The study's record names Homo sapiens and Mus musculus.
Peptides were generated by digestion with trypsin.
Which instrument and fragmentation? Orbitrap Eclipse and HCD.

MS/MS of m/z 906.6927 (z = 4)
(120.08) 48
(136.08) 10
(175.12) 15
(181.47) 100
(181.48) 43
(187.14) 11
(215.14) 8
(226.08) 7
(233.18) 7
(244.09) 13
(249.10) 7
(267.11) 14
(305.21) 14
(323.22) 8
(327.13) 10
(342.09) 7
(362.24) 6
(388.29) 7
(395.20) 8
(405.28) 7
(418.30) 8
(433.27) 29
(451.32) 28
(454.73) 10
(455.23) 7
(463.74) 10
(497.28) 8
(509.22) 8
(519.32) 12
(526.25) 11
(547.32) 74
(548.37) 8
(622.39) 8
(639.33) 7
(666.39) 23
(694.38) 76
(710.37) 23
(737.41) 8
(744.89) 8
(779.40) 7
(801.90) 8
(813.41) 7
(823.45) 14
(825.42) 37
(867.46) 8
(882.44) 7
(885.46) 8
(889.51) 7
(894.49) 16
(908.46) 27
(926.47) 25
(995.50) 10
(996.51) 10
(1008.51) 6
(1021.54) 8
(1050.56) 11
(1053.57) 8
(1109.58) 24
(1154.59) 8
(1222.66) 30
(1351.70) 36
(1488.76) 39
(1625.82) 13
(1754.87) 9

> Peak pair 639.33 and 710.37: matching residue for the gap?
The residue matching the gap of 71.04 is alanine (A), residue mass 71.04.

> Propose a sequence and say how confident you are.
  [TMTpro]-QNFMTIDQDQSGTVEHHELSQAIALMGYR	very high

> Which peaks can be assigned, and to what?
175.12 (y1) | 395.20 (y3) | 526.25 (y4) | 639.33 (y5) | 710.37 (y6) | 823.45 (y7) | 894.49 (y8) | 1109.58 (y10) | 1222.66 (y11) | 1351.70 (y12) | 1488.76 (y13) | 744.89 (y13 2+) | 1625.82 (y14) | 813.41 (y14 2+) | 1754.87 (y15) | 433.27 (b1) | 547.32 (b2) | 694.38 (b3) | 825.42 (b4) | 926.47 (b5) | 1154.59 (b7) | 509.22 (y4-NH3) | 908.46 (b5-H2O) | 1021.54 (b6-H2O) | 405.28 (a1) | 519.32 (a2) | 666.39 (a3) | 187.14 (TI-CO internal) | 215.14 (TI internal) | 244.09 (DQ internal) | 249.10 (EH-H2O internal) | 267.11 (EH internal) | 120.08 (imm. F) | 136.08 (imm. Y) | 305.21 (whole tag)

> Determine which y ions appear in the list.
y1, y3, y4, y5, y6, y7, y8, y10, y11, y12, y13, y14 and y15.

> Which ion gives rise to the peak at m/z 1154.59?
Peak at m/z 1154.59, assigned b7: the first 7 residues (QNFMTID), charge 1+.